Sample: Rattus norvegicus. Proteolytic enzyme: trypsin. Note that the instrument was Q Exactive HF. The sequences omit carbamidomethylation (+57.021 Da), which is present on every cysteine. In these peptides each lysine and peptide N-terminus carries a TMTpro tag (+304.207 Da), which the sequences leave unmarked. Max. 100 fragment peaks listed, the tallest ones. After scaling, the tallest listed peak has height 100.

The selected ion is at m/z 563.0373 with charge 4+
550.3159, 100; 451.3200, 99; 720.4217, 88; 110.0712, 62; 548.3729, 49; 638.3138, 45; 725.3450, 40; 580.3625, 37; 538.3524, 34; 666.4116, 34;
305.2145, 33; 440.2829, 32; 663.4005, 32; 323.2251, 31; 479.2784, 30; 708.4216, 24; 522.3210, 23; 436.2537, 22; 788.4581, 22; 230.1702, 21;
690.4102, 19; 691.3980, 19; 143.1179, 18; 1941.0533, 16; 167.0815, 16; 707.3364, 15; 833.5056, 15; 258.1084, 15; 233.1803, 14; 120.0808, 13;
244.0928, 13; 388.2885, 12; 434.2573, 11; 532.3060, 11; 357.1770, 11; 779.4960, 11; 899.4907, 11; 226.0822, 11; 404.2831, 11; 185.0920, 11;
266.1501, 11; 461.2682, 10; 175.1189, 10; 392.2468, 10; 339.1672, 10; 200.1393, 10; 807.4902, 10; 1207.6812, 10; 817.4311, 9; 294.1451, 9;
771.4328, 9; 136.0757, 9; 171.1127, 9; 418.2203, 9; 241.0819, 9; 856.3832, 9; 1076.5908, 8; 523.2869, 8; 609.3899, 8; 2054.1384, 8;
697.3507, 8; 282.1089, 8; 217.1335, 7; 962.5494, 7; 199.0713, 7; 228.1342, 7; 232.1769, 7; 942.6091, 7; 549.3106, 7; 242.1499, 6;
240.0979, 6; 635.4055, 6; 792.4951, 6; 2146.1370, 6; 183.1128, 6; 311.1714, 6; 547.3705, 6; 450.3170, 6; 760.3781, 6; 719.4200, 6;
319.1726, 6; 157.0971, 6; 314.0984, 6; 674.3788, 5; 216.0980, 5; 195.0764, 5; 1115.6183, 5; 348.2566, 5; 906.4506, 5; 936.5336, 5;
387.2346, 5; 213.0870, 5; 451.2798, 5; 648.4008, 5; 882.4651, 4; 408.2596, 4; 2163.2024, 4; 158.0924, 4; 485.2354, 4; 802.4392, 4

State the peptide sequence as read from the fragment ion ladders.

With a charge of 4+, the precursor at m/z 563.0373 amounts to 2248.120 Da as a neutral molecule.

Reading from the C-terminal end, the y series starts at water plus a proton (19.018):
y1 451.3200: +432.3022 = K(+304.21)
y2 538.3524: +87.0324 = S
y3 609.3899: +71.0375 = A
y4 666.4116: +57.0217 = G
y5 779.4960: +113.0844 = L/I
Last y -> MH+ (whole peptide): 1469.63 = a stretch that the mass alone does not identify

The b-ion series, read from the N-terminus, with a start of 1.007 (one proton):
b1 436.2537: +435.2464 = M with the terminal +304.21
b2 523.2869: +87.0332 = S
b3 638.3138: +115.0269 = D
b4 725.3450: +87.0312 = S
b5 856.3832: +131.0382 = M

Between the cleavages of b 856.3832 and y 779.4960, by the precursor mass: 614.26 = a stretch that the mass alone does not identify

Sequence with mass gaps: MSDSM(614.26 Da)LGASK. Leu and Ile weigh the same, so both are written L.

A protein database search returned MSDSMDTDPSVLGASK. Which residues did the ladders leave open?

DTDPSV accounts for the 614.26 gap (calc. 614.255).
The peptide's calculated mass is 2248.121 Da.

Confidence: near certain
Fragment assignments: 216.10 -> internal GAS | 242.15 -> internal LGA | 305.21 -> cleaved tag | 408.26 -> a1 | 436.25 -> b1 | 451.32 -> y1 | 523.29 -> b2 | 538.35 -> y2 | 609.39 -> y3 | 638.31 -> b3 | 648.40 -> y4-H2O | 666.41 -> y4 | 697.35 -> a4 | 707.34 -> b4-H2O | 725.35 -> b4 | 779.50 -> y5 | 856.38 -> b5